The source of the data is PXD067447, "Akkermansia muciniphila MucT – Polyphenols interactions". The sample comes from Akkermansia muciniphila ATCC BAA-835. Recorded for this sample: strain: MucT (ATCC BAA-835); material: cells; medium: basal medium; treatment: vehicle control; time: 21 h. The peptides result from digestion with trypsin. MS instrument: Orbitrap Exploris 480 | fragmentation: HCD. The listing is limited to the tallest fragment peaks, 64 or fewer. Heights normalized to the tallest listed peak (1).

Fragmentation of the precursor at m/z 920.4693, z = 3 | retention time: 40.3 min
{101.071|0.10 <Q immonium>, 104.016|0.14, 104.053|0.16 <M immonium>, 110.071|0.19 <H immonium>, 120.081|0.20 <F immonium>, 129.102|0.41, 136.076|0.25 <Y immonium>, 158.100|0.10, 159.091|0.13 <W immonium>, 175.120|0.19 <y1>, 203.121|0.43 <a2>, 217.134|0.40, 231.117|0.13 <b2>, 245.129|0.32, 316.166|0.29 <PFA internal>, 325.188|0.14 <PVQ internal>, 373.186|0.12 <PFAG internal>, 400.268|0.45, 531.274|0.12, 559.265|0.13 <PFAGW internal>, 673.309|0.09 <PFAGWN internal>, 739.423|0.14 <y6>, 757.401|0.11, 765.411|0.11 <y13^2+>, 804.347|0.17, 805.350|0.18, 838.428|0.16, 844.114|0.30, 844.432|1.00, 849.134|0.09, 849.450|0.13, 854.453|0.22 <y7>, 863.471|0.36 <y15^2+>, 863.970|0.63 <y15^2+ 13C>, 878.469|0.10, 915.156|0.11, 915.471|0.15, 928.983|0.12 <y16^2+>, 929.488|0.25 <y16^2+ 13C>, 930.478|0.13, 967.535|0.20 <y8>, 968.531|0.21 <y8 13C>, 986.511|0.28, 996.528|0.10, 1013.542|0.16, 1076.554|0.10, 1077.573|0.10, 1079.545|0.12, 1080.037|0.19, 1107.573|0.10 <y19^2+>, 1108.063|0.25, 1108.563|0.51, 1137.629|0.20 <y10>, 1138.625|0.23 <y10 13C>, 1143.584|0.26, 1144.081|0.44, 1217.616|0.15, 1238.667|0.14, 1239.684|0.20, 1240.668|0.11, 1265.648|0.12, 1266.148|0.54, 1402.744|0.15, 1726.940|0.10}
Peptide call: MVPFAGWNMPVQYTGILDEHKAVR
Confidence: 0.90
Mods: none; Formula: C126H191N33O33S2; Calculated mass: 2758.3723 Da; Precursor mass error: +5.0 ppm; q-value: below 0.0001; Protein match: Aminomethyltransferase (gcvT, B2UNH2); Position in protein: 22-45; Neutral mass: 2758.386 Da